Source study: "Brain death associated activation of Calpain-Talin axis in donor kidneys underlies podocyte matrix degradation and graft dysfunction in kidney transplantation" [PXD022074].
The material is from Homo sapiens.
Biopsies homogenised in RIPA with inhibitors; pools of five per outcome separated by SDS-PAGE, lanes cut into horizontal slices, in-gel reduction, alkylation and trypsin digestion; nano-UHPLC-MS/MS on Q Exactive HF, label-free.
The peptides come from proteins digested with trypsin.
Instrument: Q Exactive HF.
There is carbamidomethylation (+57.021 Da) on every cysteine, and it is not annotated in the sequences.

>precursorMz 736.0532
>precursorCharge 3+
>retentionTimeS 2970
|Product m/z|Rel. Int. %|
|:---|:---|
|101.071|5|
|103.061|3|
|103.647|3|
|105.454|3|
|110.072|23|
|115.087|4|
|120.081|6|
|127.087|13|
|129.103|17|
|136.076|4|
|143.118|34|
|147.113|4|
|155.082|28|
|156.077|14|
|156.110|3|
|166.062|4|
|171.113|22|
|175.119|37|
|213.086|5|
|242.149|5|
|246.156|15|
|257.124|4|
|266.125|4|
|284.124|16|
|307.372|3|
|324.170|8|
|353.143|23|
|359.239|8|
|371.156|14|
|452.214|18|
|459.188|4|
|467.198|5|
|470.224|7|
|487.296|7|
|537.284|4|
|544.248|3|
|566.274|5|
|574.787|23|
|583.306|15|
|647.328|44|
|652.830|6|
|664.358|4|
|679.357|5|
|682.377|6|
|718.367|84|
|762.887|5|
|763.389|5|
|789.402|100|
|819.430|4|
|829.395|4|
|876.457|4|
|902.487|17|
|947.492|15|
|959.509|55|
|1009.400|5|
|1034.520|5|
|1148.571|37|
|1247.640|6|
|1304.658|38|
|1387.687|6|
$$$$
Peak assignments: 175.119 y1 +R; 246.156 y2 +A; 359.239 y3 +I; 487.296 y4 +Q; 647.328 y5 +C; 324.170 y5 2+; 718.367 y6 +A; 789.402 y7 +A; 902.487 y8 +L; 959.509 y9 +G; 762.887 y16 2+; 155.082 b2 +(+26)-AG; 284.124 b3 +E; 371.156 b4 +S; 470.224 b5 +V; 583.306 b6 +L; 682.377 b7 +V; 819.430 b8 +H; 876.457 b9 +G; 947.492 b10 +A; 1034.520 b11 +S; 1148.571 b13 +GG; 574.787 b13 2+; 1247.640 b14 +V; 1304.658 b15 +G; 652.830 b15 2+; 353.143 b4-H2O; 452.214 b5-H2O; 127.087 a2; 143.118 int(GL-CO); 171.113 int(GL); 242.149 int(QI); 266.125 int(HGA); 101.071 imm. Q; 110.072 imm. H; 763.389 y16 2+ iso1
Ranked matches:
  (+26)-AGESVLVHGASGGVGLAACQIAR (prob. 85%)
Explained intensity: 86% | From protein: Quinone oxidoreductase (CRYZ, Q08257) | Order not shown by the fragments: A1-G2